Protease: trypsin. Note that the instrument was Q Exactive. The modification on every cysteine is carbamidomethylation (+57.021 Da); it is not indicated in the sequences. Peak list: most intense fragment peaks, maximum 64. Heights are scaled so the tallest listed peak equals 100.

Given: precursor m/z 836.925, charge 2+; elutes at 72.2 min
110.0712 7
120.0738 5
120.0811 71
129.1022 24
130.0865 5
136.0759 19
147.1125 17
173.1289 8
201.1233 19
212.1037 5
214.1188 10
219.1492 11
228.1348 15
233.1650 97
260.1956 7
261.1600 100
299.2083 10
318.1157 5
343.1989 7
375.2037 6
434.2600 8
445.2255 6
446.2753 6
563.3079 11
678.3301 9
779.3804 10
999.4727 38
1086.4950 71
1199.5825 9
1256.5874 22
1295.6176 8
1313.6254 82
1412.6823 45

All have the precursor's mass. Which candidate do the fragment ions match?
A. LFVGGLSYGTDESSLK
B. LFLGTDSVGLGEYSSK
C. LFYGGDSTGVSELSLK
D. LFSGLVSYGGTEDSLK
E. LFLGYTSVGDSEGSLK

Candidate A: LFVGGLSYGTDESSLK. Matching b and y ions: 13 for A, 3 for B, 4 for C, 4 for D and 4 for E.

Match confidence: 99%
Matched peaks:
- 147.1125: y1
- 260.1956: y2
- 434.2600: y4
- 563.3079: y5
- 678.3301: y6
- 779.3804: y7
- 999.4727: y9
- 1086.4950: y10
- 1199.5825: y11
- 1256.5874: y12
- 1313.6254: y13
- 1412.6823: y14
- 261.1600: b2
- 129.1022: y1-H2O
- 130.0865: y1-NH3
- 1295.6176: y13-H2O
- 233.1650: a2
- 173.1289: int. LS-CO
- 201.1233: int. LS
- 214.1188: int. VGG
- 228.1348: int. GGL
- 120.0811: imm. F
- 136.0759: imm. Y